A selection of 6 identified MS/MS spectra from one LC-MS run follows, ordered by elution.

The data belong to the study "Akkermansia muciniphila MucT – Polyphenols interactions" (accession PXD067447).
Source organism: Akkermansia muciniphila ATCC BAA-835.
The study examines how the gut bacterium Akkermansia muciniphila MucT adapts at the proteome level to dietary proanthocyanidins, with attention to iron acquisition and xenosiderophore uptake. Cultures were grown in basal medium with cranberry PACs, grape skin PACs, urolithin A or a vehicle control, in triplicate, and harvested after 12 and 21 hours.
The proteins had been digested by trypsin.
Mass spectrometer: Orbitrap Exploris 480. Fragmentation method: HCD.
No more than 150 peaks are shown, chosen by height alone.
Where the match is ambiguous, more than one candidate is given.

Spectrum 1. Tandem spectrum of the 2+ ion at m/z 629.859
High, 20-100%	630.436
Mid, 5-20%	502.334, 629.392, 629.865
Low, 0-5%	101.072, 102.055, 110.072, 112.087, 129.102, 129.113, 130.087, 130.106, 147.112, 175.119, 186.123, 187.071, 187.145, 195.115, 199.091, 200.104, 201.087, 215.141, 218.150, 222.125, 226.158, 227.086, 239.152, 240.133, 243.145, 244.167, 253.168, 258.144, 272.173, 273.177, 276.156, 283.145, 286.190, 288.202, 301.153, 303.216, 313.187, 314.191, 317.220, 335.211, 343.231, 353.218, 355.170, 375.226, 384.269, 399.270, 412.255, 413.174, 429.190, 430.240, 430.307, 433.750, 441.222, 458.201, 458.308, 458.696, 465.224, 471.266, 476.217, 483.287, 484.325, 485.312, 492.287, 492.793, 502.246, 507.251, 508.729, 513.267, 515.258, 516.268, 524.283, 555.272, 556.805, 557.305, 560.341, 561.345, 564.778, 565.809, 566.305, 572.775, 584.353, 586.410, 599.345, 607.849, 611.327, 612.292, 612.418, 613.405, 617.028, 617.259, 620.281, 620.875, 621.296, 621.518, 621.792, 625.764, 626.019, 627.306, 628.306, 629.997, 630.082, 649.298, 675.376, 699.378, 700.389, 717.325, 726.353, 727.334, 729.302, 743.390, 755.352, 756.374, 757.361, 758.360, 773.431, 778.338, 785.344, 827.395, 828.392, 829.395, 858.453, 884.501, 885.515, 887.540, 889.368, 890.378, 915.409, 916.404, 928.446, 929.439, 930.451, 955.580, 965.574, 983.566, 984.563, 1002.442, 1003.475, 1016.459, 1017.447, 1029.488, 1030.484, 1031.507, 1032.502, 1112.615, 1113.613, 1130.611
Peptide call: TNRVIDGKVEK
Confidence: near certain, 99%
Theoretical neutral mass: 1257.7041 Da; Organism: Akkermansia muciniphila; Residues whose order the peaks leave open: T1-V4, G7-K8
Ion assignments:
  147.11 y_1+
  276.16 y_2+
  375.23 y_3+
  560.34 y_5+
  675.38 y_6+
  471.27 b_4+
  584.35 b_5+
  699.38 b_6+
  884.50 b_8+
  983.57 b_9+
  492.29 b_9++
  1112.62 b_10+
  556.81 b_10++
  129.10 y_1-H2O+
  130.09 y_1-NH3+
  258.14 y_2-H2O+
  485.31 y_4-H2O+
  355.17 b_3-NH3+
  433.75 b_8-H2O++
  483.29 b_9-H2O++
  629.87 precursor++
  102.06 immonium E
  112.09 immonium R-NH3
  129.11 immonium R
  130.11 y_1-H2O+ 13C
  492.79 b_9++ 13C
  557.31 b_10++ 13C
  561.35 y_5+ 13C
  984.56 b_9+ 13C
  1113.61 b_10+ 13C

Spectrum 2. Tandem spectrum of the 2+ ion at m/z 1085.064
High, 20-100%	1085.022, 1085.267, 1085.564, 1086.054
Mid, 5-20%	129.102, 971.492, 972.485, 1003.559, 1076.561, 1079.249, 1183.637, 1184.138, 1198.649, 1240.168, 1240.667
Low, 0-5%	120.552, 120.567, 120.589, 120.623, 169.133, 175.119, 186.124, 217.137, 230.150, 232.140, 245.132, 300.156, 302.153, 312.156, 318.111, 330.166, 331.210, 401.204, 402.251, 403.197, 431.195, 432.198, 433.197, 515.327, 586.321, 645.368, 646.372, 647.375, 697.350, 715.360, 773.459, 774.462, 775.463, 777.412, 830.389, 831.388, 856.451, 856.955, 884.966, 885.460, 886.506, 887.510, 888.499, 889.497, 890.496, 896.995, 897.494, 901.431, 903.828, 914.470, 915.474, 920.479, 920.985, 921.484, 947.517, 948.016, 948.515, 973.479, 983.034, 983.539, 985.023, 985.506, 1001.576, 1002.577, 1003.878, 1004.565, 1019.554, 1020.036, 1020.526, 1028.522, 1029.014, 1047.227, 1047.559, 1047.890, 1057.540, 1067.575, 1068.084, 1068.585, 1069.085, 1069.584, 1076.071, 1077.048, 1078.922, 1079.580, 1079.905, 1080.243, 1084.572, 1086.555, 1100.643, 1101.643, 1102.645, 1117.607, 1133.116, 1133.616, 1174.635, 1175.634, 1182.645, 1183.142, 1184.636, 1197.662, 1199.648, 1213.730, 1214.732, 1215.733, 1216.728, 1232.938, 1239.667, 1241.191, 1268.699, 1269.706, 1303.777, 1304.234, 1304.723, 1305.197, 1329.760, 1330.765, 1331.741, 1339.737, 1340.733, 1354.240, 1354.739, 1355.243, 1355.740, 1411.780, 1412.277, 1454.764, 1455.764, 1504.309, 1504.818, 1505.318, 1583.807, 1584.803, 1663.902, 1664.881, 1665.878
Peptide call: LSEAGKEDAALLGHMMLAVGR
Confidence: near certain, 99%
Theoretical neutral mass: 2168.1082 Da; Organism: Akkermansia muciniphila; Residues whose order the peaks leave open: S2-E3
Ion assignments:
  175.12 y_1+
  232.14 y_2+
  331.21 y_3+
  402.25 y_4+
  515.33 y_5+
  646.37 y_6+
  777.41 y_7+
  914.47 y_8+
  971.49 y_9+
  1197.66 y_11+
  1268.70 y_12+
  1339.74 y_13+
  1454.76 y_14+
  1583.81 y_15+
  856.45 y_16++
  884.97 y_17++
  920.48 y_18++
  1028.52 y_20++
  330.17 b_3+
  401.20 b_4+
  586.32 b_6+
  715.36 b_7+
  830.39 b_8+
  901.43 b_9+
  312.16 b_3-H2O+
  697.35 b_7-H2O+
  647.38 y_6+ 13C
  831.39 b_8+ 13C
  856.96 y_16++ 13C
  885.46 y_17++ 13C
  915.47 y_8+ 13C
  920.99 y_18++ 13C
  921.48 y_18++ 13C2
  1269.71 y_12+ 13C
  1340.73 y_13+ 13C
  1455.76 y_14+ 13C
  1584.80 y_15+ 13C
Apparently also in the isolation window: IMGEITKITEGIATKGNYDLVLDKSAQALR (3+, m/z 1083.59): b_2+ 245.13, b_3+ 302.15, b_4+ 431.20, y_6+ 645.37, y_7+ 773.46, b_8+ 886.51, y_9+ 1001.58, y_10+ 1100.64, y_11+ 1213.73

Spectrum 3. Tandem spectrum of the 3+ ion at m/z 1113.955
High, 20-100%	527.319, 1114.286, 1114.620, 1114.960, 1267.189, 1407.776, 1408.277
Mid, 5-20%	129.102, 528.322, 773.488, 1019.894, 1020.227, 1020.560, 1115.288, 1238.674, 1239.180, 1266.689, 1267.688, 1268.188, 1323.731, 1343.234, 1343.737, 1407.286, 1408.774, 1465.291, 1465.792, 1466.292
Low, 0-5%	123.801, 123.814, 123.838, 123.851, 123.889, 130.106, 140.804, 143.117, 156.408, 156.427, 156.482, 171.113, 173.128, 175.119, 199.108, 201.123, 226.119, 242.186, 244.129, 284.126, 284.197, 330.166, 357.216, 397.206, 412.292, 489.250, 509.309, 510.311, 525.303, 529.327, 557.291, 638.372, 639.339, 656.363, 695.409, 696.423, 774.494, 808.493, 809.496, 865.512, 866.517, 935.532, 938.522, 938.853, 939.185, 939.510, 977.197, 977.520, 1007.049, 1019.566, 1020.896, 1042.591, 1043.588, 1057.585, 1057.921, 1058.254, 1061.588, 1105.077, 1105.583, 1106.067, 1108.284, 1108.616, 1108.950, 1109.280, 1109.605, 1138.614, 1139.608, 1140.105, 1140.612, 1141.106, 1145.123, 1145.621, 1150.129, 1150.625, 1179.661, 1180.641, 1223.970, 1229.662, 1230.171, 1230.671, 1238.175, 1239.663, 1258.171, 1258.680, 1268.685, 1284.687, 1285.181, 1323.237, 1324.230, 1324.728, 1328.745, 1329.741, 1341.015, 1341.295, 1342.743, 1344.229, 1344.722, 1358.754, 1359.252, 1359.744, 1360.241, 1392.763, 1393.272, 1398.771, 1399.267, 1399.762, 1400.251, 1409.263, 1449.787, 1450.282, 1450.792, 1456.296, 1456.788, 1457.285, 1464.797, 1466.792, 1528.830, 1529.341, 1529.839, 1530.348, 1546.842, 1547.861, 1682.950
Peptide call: GLIKDPALGPVSANFLFRDSAKPGDTITLGIR
Confidence: very likely, 90%
Theoretical neutral mass: 3338.8351 Da; Organism: Akkermansia muciniphila; Residues whose order the peaks leave open: G1-L2, P10-D19, S20-K22, P23-D25, T26-I31
Ion assignments:
  175.12 y_1+
  773.49 y_7+
  1042.59 y_10+
  1328.75 y_13+
  1238.18 y_23++
  1266.69 y_24++
  1323.24 y_25++
  1358.75 y_26++
  1407.29 y_27++
  1464.80 y_28++
  1528.83 y_29++
  171.11 b_2+
  284.20 b_3+
  412.29 b_4+
  527.32 b_5+
  695.41 b_7+
  808.49 b_8+
  865.51 b_9+
  656.36 y_13-NH3++
  1180.64 y_22-H2O++
  1229.66 y_23-NH3++
  1258.17 y_24-NH3++
  1398.77 y_27-NH3++
  509.31 b_5-H2O+
  143.12 a_2+
  1108.28 precursor-NH3+++
  284.13 internal DPA
  330.17 internal DTI
  357.22 internal IKD
  397.21 internal DPAL
  510.31 b_5-H2O+ 13C
  528.32 b_5+ 13C
  529.33 b_5+ 13C2
  774.49 y_7+ 13C
  809.50 b_8+ 13C
  866.52 b_9+ 13C
  1043.59 y_10+ 13C
  1108.62 precursor-NH3+++ 13C
  1108.95 precursor-NH3+++ 13C2
  1109.28 precursor-NH3+++ 13C3
  1230.17 y_23-NH3++ 13C
  1230.67 y_23-NH3++ 13C2
  1238.67 y_23++ 13C
  1239.18 y_23++ 13C2
  1258.68 y_24-NH3++ 13C
  1267.19 y_24++ 13C
  1267.69 y_24++ 13C2
  1268.19 y_24++ 13C3
  1329.74 y_13+ 13C
  1359.25 y_26++ 13C
  1359.74 y_26++ 13C2
  1360.24 y_26++ 13C3
  1399.27 y_27-NH3++ 13C
  1399.76 y_27-NH3++ 13C2

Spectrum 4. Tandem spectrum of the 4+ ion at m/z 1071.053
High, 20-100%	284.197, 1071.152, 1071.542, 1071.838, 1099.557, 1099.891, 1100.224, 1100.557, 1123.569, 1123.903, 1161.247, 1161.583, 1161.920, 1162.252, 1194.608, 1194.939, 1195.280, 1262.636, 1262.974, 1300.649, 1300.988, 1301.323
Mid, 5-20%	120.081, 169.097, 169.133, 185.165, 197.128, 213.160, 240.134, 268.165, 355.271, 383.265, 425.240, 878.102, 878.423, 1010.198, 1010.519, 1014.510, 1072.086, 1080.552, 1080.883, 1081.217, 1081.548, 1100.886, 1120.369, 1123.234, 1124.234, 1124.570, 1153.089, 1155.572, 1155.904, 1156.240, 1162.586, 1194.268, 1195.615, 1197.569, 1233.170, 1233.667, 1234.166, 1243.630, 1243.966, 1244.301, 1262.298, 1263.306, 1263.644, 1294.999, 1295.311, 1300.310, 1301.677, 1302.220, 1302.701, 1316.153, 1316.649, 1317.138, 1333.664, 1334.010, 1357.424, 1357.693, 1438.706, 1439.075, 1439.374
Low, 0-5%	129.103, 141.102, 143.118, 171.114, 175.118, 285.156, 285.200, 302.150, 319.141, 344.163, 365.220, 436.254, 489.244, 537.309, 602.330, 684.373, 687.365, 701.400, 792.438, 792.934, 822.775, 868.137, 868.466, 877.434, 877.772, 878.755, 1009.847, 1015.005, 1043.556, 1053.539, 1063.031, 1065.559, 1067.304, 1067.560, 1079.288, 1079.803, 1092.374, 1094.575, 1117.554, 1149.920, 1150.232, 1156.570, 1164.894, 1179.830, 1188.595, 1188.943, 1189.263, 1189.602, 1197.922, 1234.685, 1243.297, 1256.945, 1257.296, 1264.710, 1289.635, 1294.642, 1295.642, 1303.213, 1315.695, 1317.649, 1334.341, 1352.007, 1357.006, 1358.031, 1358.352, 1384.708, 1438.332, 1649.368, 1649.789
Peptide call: IVAVNGFVNAGPDFYDHPKVLNGASDLLVEAFGEIGRHSR
Confidence: very likely, 90%
Theoretical neutral mass: 4280.1767 Da; Organism: Akkermansia muciniphila; Residues whose order the peaks leave open: I1-V2, P12-D13, F14-D16, P18-L21, N22-D26, V29-R37, H38-S39
Ion assignments:
  175.12 y_1+
  1357.69 y_12+
  792.44 y_14++
  1014.51 y_19++
  1233.17 y_23++
  1301.68 y_24++
  868.14 y_24+++
  1009.85 y_27+++
  1080.55 y_29+++
  1099.56 y_30+++
  1123.23 y_31+++
  1161.25 y_32+++
  1194.27 y_33+++
  1243.30 y_34+++
  1262.30 y_35+++
  1300.31 y_36+++
  1357.01 y_38+++
  213.16 b_2+
  284.20 b_3+
  383.27 b_4+
  701.40 b_7+
  1295.00 b_37+++
  537.31 b_6-NH3+
  684.37 b_7-NH3+
  185.17 a_2+
  355.27 a_4+
  285.16 internal AVN
  319.14 internal NGF
  120.08 immonium F
  285.20 b_3+ 13C
  792.93 y_14++ 13C
  868.47 y_24+++ 13C
  1015.01 y_19++ 13C
  1080.88 y_29+++ 13C
  1081.22 y_29+++ 13C2
  1081.55 y_29+++ 13C3
  1099.89 y_30+++ 13C
  1100.22 y_30+++ 13C2
  1100.56 y_30+++ 13C3
  1123.57 y_31+++ 13C
  1123.90 y_31+++ 13C2
  1124.23 y_31+++ 13C3
  1161.58 y_32+++ 13C
  1161.92 y_32+++ 13C2
  1162.25 y_32+++ 13C3
  1194.61 y_33+++ 13C
  1194.94 y_33+++ 13C2
  1195.28 y_33+++ 13C3
  1233.67 y_23++ 13C
  1234.17 y_23++ 13C2
  1243.63 y_34+++ 13C
  1243.97 y_34+++ 13C2
  1244.30 y_34+++ 13C3
  1262.64 y_35+++ 13C
  1262.97 y_35+++ 13C2
  1263.31 y_35+++ 13C3
  1300.65 y_36+++ 13C
  1300.99 y_36+++ 13C2
  1301.32 y_36+++ 13C3

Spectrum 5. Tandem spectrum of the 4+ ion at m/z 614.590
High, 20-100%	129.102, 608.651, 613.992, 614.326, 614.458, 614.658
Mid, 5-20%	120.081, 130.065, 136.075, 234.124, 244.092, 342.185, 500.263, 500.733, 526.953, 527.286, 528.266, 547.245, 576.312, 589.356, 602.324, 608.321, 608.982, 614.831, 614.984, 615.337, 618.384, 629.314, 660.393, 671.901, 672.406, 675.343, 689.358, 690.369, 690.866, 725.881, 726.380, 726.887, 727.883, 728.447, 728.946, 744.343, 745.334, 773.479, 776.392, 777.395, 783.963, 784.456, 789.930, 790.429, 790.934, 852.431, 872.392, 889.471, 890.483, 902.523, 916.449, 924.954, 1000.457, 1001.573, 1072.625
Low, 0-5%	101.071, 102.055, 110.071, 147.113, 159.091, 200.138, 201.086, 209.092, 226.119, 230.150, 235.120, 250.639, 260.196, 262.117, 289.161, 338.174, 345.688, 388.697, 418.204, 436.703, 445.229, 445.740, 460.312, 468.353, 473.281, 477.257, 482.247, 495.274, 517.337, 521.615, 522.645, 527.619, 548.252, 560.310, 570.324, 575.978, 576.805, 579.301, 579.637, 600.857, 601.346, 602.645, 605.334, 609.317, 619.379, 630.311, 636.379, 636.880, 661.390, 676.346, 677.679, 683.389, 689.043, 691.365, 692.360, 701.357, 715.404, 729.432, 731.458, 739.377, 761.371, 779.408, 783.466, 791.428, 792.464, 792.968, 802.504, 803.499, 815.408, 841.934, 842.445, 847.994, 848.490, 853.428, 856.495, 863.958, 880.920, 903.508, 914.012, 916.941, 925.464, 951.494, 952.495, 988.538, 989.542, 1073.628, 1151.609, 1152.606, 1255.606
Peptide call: RGQWTDQQLAAKAVELAESILK
Confidence: near certain, 99%
Theoretical neutral mass: 2454.3231 Da; Organism: Akkermansia muciniphila; Residues whose order the peaks leave open: R1-Q3, S19-I20
Ion assignments:
  147.11 y_1+
  260.20 y_2+
  460.31 y_4+
  589.36 y_5+
  660.39 y_6+
  773.48 y_7+
  902.52 y_8+
  1001.57 y_9+
  1072.63 y_10+
  600.86 y_11++
  636.38 y_12++
  671.90 y_13++
  728.45 y_14++
  792.46 y_15++
  856.50 y_16++
  914.01 y_17++
  342.19 b_3+
  528.27 b_4+
  629.31 b_5+
  744.34 b_6+
  872.39 b_7+
  436.70 b_7++
  1000.46 b_8+
  500.73 b_8++
  1255.61 b_11+
  841.93 b_15++
  129.10 y_1-H2O+
  783.47 y_15-H2O++
  783.96 y_15-NH3++
  847.99 y_16-NH3++
  889.47 b_16-H2O++
  101.07 immonium Q
  102.06 immonium E
  159.09 immonium W
  636.88 y_12++ 13C
  661.39 y_6+ 13C
  672.41 y_13++ 13C
  728.95 y_14++ 13C
  792.97 y_15++ 13C
  848.49 y_16-NH3++ 13C
  1073.63 y_10+ 13C
Apparently also in the isolation window: NFKAEVYVLTKEEGGR (3+, m/z 613.99): b_2+ 262.12, y_3+ 289.16, y_4+ 418.20, y_5+ 547.25, y_6+ 675.34, b_6+ 689.36, y_7+ 776.39, b_8+ 951.49, y_9+ 988.54, y_10+ 1151.61

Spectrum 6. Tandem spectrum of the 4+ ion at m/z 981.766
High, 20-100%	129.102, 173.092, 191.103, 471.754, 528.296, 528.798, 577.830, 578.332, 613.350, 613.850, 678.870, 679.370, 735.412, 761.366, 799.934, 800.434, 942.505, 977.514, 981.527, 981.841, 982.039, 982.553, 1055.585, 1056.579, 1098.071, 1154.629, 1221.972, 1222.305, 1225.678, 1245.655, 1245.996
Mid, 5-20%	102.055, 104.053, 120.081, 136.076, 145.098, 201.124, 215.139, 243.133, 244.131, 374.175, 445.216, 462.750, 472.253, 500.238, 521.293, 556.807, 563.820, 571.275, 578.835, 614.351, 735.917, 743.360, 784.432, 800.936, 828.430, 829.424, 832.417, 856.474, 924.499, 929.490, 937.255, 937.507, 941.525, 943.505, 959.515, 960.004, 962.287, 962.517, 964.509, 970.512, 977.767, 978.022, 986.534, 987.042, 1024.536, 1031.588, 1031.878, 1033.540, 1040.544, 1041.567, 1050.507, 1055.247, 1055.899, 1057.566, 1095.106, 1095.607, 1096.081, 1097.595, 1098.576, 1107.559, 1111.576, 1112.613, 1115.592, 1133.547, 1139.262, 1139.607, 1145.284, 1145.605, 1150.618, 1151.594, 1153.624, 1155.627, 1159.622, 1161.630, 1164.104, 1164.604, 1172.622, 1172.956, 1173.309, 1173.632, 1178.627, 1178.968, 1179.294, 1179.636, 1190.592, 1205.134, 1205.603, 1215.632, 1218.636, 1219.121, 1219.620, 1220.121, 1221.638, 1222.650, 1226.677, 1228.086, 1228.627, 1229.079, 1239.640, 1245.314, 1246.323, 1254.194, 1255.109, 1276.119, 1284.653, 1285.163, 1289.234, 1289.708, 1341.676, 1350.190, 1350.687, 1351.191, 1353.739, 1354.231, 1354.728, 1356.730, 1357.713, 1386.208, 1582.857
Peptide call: LGQRLTDSALVAMIEIIDLPREAAEKEEAPATTEATA
Confidence: very likely, 90%
Theoretical neutral mass: 3923.0198 Da; Organism: Akkermansia muciniphila; Residues whose order the peaks leave open: L1-D7, S8-A9, D18-E25, K26-A29, P30-T33, T36-A37
Ion assignments:
  191.10 y_2+
  761.37 y_8+
  1050.51 y_20++
  1284.65 y_24++
  1350.19 y_25++
  784.43 b_7+
  942.51 b_9+
  471.75 b_9++
  1055.59 b_10+
  528.30 b_10++
  577.83 b_11++
  613.35 b_12++
  1356.73 b_13+
  678.87 b_13++
  735.41 b_14++
  799.93 b_15++
  856.47 b_16++
  1353.74 b_25++
  1178.63 b_33+++
  1221.64 b_34+++
  1245.31 b_35+++
  173.09 y_2-H2O+
  244.13 y_3-H2O+
  743.36 y_8-H2O+
  1219.12 y_23-H2O++
  1341.68 y_25-NH3++
  924.50 b_9-H2O+
  462.75 b_9-H2O++
  977.51 precursor-NH3++++
  215.14 internal LT
  243.13 internal IE
  374.18 internal MIE
  500.24 internal PATTE
  571.28 internal PATTEA
  102.06 immonium E
  104.05 immonium M
  472.25 b_9++ 13C
  528.80 b_10++ 13C
  578.33 b_11++ 13C
  578.84 b_11++ 13C2
  613.85 b_12++ 13C
  614.35 b_12++ 13C2
  679.37 b_13++ 13C
  735.92 b_14++ 13C
  800.43 b_15++ 13C
  800.94 b_15++ 13C2
  943.51 b_9+ 13C
  977.77 precursor-NH3++++ 13C
  978.02 precursor-NH3++++ 13C2
  1178.97 b_33+++ 13C
  1179.29 b_33+++ 13C2
  1179.64 b_33+++ 13C3
  1219.62 y_23-H2O++ 13C
  1220.12 y_23-H2O++ 13C2
  1221.97 b_34+++ 13C
  1222.31 b_34+++ 13C2
  1222.65 b_34+++ 13C3
  1245.66 b_35+++ 13C
  1246.00 b_35+++ 13C2
  1246.32 b_35+++ 13C3
  1285.16 y_24++ 13C
  1350.69 y_25++ 13C
  1351.19 y_25++ 13C2
  1354.23 b_25++ 13C
  1354.73 b_25++ 13C2